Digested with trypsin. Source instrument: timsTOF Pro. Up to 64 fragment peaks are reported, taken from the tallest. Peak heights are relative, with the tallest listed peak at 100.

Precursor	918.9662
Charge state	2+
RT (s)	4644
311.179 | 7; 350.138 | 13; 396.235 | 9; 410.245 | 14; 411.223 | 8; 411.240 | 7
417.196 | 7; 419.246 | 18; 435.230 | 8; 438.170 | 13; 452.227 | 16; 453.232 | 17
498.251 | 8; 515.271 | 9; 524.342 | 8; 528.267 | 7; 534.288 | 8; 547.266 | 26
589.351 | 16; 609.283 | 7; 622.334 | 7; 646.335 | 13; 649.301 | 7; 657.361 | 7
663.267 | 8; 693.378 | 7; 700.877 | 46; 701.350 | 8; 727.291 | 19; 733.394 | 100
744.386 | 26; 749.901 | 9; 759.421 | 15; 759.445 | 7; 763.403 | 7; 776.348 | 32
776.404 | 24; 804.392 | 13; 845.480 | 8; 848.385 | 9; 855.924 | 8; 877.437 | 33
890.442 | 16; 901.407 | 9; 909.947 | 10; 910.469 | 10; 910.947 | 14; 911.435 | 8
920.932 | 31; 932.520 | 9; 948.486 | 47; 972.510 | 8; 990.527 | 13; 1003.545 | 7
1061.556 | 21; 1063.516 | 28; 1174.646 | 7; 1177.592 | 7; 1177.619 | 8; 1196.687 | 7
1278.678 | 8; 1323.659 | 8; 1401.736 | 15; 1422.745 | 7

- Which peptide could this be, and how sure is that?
  GYESPEIALNC[Propionamide]GIMLR
Confidence: 90%

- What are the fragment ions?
  b3 at 350.138, PEIA internal at 411.223, y3 at 419.246, y5 at 589.351, b6 at 663.267, y12++ at 700.877, y13++ at 744.386, y6 at 763.403, b7 at 776.348, y7 at 877.437, y15++ at 890.442, prec-H2O++ at 909.947, y8 at 990.527, y9 at 1061.556, y10 at 1174.646
Probable second peptide in the scan: LQC[Propionamide]VFLDPASAGIGYGR (2+, m/z 919.48): y4 at 452.227, y6 at 622.334, y11 at 1063.516, y14 at 1422.745